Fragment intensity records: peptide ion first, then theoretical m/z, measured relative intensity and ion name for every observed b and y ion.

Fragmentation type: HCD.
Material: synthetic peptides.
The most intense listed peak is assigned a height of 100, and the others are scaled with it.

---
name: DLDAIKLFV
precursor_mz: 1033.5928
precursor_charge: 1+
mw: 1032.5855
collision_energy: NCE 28
ions:
- x: 229.118
  int: 6
  ann: "b2"
- x: 265.155
  int: 2
  ann: "y2"
- x: 344.145
  int: 21
  ann: "b3"
- x: 415.182
  int: 100
  ann: "b4"
- x: 506.334
  int: 37
  ann: "y4"
- x: 528.266
  int: 52
  ann: "b5"
- x: 619.418
  int: 6
  ann: "y5"
- x: 656.361
  int: 9
  ann: "b6"
- x: 690.455
  int: 4
  ann: "y6"
- x: 769.445
  int: 91
  ann: "b7"
- x: 805.482
  int: 2
  ann: "y7"
- x: 916.514
  int: 41
  ann: "b8"
- x: 918.566
  int: 2
  ann: "y8"

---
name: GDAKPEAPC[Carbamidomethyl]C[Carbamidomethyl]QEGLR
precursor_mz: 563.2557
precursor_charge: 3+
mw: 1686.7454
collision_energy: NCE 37
ions:
- x: 173.056
  int: 7
  ann: "b2"
- x: 175.119
  int: 27
  ann: "y1"
- x: 244.093
  int: 4
  ann: "b3"
- x: 288.203
  int: 5
  ann: "y2"
- x: 299.645
  int: 1
  ann: "b6^2"
- x: 335.164
  int: 2
  ann: "b7^2"
- x: 345.224
  int: 46
  ann: "y3"
- x: 372.188
  int: 4
  ann: "b4"
- x: 381.682
  int: 3
  ann: "y6^2"
- x: 383.690
  int: 4
  ann: "b8^2"
- x: 461.697
  int: 6
  ann: "y7^2"
- x: 469.241
  int: 1
  ann: "b5"
- x: 474.267
  int: 44
  ann: "y4"
- x: 510.223
  int: 43
  ann: "y8^2"
- x: 545.742
  int: 3
  ann: "y9^2"
- x: 598.283
  int: 16
  ann: "b6"
- x: 602.326
  int: 49
  ann: "y5"
- x: 658.790
  int: 3
  ann: "y11^2"
- x: 669.320
  int: 100
  ann: "b7"
- x: 722.837
  int: 1
  ann: "y12^2"
- x: 762.356
  int: 93
  ann: "y6"
- x: 766.373
  int: 3
  ann: "b8"
- x: 922.387
  int: 57
  ann: "y7"
- x: 926.404
  int: 6
  ann: "b9"
- x: 1019.440
  int: 28
  ann: "y8"
- x: 1090.477
  int: 3
  ann: "y9"
- x: 1316.572
  int: 2
  ann: "y11"

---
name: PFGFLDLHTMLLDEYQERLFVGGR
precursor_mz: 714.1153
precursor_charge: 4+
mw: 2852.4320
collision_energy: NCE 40
ions:
- x: 175.119
  int: 48
  ann: "y1"
- x: 245.128
  int: 54
  ann: "b2"
- x: 289.162
  int: 19
  ann: "y3"
- x: 302.150
  int: 25
  ann: "b3"
- x: 388.230
  int: 12
  ann: "y4"
- x: 402.746
  int: 16
  ann: "y7^2"
- x: 449.218
  int: 11
  ann: "b4"
- x: 464.240
  int: 6
  ann: "b8^2"
- x: 531.296
  int: 5
  ann: "y9^2"
- x: 535.299
  int: 13
  ann: "y5"
- x: 562.302
  int: 8
  ann: "b5"
- x: 580.284
  int: 12
  ann: "b10^2"
- x: 612.828
  int: 31
  ann: "y10^2"
- x: 648.383
  int: 16
  ann: "y6"
- x: 677.349
  int: 100
  ann: "y11^2"
- x: 688.683
  int: 10
  ann: "y17^3"
- x: 734.863
  int: 30
  ann: "y12^2"
- x: 791.405
  int: 36
  ann: "y13^2"
- x: 802.414
  int: 10
  ann: "y20^3"
- x: 847.947
  int: 34
  ann: "y14^2"
- x: 870.444
  int: 8
  ann: "y22^3"
- x: 913.467
  int: 58
  ann: "y15^2"
- x: 963.991
  int: 86
  ann: "y16^2"
- x: 1028.520
  int: 6
  ann: "b9"
- x: 1032.520
  int: 34
  ann: "y17^2"
- x: 1089.062
  int: 14
  ann: "y18^2"
- x: 1146.576
  int: 14
  ann: "y19^2"

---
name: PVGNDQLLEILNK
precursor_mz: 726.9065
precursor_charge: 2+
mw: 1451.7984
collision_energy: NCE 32
ions:
- x: 147.113
  int: 100
  ann: "y1"
- x: 197.128
  int: 96
  ann: "b2"
- x: 261.156
  int: 63
  ann: "y2"
- x: 368.193
  int: 25
  ann: "b4"
- x: 374.240
  int: 39
  ann: "y3"
- x: 483.220
  int: 34
  ann: "b5"
- x: 487.324
  int: 26
  ann: "y4"
- x: 724.362
  int: 27
  ann: "b7"
- x: 729.451
  int: 25
  ann: "y6"
- x: 966.489
  int: 31
  ann: "b9"
- x: 1079.573
  int: 22
  ann: "b10"
- x: 1192.657
  int: 23
  ann: "b11"
- x: 1256.684
  int: 52
  ann: "y11"